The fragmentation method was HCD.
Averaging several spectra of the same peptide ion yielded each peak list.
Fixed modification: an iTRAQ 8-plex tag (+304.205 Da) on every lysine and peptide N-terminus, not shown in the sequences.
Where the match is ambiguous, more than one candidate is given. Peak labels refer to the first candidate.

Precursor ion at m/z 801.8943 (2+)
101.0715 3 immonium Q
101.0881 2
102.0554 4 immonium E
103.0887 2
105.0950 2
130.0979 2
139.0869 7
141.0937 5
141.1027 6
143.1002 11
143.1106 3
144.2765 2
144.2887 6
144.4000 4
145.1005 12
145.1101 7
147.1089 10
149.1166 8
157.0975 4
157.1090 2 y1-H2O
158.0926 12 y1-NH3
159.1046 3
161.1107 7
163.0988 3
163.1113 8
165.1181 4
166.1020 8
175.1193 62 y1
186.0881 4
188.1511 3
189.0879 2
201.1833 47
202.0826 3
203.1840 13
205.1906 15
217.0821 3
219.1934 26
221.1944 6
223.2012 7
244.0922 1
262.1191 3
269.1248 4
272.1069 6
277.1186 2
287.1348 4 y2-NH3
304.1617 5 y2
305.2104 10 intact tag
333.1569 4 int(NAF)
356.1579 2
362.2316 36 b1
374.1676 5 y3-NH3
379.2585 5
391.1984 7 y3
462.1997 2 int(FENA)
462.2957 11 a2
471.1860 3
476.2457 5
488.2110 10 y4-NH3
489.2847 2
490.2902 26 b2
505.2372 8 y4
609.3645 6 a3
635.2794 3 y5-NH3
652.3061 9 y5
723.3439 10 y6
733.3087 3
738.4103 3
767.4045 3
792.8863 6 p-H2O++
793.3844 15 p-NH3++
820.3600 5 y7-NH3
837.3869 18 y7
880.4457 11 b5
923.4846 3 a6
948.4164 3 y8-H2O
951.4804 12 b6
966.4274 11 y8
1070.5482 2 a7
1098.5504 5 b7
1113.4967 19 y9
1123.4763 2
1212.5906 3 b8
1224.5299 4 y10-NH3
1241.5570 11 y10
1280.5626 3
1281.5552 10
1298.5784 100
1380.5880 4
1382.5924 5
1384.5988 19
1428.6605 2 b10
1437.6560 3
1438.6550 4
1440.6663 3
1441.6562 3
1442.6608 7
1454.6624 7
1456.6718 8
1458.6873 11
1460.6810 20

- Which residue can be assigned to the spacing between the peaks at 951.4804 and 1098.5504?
  The match is phenylalanine (F): gap 147.0700, residue mass 147.0684.

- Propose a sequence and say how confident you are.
  GQFENAFNSER
Conf.: 99%
Other possibilities: n/a

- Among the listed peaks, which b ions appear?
  b1, b2, b5, b6, b7, b8 and b10.